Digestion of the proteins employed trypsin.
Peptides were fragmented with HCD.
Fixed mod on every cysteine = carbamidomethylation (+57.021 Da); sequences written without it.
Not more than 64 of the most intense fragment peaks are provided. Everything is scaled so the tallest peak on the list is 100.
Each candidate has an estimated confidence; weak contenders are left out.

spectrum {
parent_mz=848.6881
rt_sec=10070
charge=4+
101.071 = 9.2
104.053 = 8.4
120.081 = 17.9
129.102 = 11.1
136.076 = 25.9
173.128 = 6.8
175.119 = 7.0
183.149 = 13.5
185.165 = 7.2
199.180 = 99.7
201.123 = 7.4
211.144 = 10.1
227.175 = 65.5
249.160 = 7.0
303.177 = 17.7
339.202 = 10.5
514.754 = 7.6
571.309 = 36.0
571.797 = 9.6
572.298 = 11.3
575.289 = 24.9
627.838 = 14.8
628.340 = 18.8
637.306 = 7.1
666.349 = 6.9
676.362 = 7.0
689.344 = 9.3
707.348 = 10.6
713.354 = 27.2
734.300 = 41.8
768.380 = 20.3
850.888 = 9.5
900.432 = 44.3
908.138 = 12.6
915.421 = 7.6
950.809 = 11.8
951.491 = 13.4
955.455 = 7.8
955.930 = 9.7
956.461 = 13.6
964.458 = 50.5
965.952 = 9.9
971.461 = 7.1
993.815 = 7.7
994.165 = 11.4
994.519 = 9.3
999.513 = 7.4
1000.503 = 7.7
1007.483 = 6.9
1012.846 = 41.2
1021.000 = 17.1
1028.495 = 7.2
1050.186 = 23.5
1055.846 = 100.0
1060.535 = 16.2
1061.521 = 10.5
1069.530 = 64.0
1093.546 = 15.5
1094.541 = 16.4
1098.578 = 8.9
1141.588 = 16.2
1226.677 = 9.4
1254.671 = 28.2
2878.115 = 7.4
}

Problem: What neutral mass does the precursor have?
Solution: Evaluating 4 × (m/z − 1.00728) gives 3390.723 Da.

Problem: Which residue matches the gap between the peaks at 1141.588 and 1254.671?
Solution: The gap equals 113.083 and corresponds to leucine or isoleucine (L/I), which has a residue mass of 113.084.

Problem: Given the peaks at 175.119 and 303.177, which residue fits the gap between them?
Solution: Peak-to-peak difference 128.058; matches glutamine (Q), residue mass 128.059.

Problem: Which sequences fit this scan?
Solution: LLEGEESRINLPIQTYSALN(deam)FRETSPEQR (confidence 0.98)

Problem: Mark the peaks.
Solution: 175.12 = y1, 303.18 = y2, 575.29 = y9++, 689.34 = y11++, 768.38 = y13++, 900.43 = y15++, 964.46 = y16++, 1021.00 = y17++, 1069.53 = y18++, 713.35 = y18+++, 950.81 = y24+++, 993.82 = y25+++, 1012.85 = y26+++, 1055.85 = y27+++, 1093.55 = y28+++, 227.18 = b2, 1141.59 = b10, 1254.67 = b11, 627.84 = b11++, 676.36 = b12++, 955.46 = y16-H2O++, 1060.54 = y18-H2O++, 999.51 = b18-NH3++, 199.18 = a2, 1226.68 = a11, 183.15 = internal LP-CO, 211.14 = internal LP, 339.20 = internal PIQ, 101.07 = imm. Q, 120.08 = imm. F, 136.08 = imm. Y, 628.34 = b11++ isotope

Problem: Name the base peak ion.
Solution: The ion y27+++ gives the peak at m/z 1055.846; it corresponds to the last 27 residues (EGEESRINLPIQTYSALNFRETSPEQR), charge 3+.

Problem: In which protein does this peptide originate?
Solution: Desmin (DES, P17661), residues 408 to 436.

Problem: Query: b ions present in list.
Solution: b2, b10, b11 and b12.